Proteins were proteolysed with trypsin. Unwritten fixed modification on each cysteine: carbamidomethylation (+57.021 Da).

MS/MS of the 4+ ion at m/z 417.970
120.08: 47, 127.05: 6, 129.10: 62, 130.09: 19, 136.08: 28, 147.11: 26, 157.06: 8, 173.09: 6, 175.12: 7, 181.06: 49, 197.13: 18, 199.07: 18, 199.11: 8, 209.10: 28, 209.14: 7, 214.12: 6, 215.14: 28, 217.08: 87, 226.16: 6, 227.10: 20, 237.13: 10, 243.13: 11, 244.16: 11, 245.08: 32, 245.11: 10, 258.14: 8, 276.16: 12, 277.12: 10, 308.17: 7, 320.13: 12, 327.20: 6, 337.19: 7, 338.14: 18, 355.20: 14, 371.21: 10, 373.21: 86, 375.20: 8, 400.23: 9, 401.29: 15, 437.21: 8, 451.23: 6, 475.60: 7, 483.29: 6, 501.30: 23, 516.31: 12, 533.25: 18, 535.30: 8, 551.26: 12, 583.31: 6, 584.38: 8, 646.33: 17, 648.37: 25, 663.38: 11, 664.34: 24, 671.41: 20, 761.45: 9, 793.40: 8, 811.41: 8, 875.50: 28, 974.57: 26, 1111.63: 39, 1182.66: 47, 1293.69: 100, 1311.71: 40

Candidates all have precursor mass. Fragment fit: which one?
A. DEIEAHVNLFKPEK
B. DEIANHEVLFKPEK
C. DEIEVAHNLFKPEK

Chosen: A (DEIEAHVNLFKPEK). Matches among the b and y ions: 13 for A, 8 for B and 10 for C.

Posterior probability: 99%
Assignments: {"y1": 147.11, "y3": 373.21, "y4": 501.30, "y5": 648.37, "y6": 761.45, "y7": 875.50, "y8": 974.57, "y9": 1111.63, "y9 3+": 371.21, "y10": 1182.66, "y11": 1311.71, "y12 3+": 475.60, "b2": 245.08, "y1-H2O": 129.10, "y1-NH3": 130.09, "y2-H2O": 258.14, "y3-H2O": 355.20, "y11-H2O": 1293.69, "a2": 217.08, "int PE-CO": 199.11, "int AH": 209.10, "int HV-CO": 209.14, "int VN": 214.12, "int EI-CO": 215.14, "int KP": 226.16, "int PE": 227.10, "int HV": 237.13, "int EI": 243.13, "int AHV": 308.17, "int EAH-H2O": 320.13, "int VNL": 327.20, "int EAH": 338.14, "int EAHV": 437.21, "int IEAH": 451.23, "imm. F": 120.08}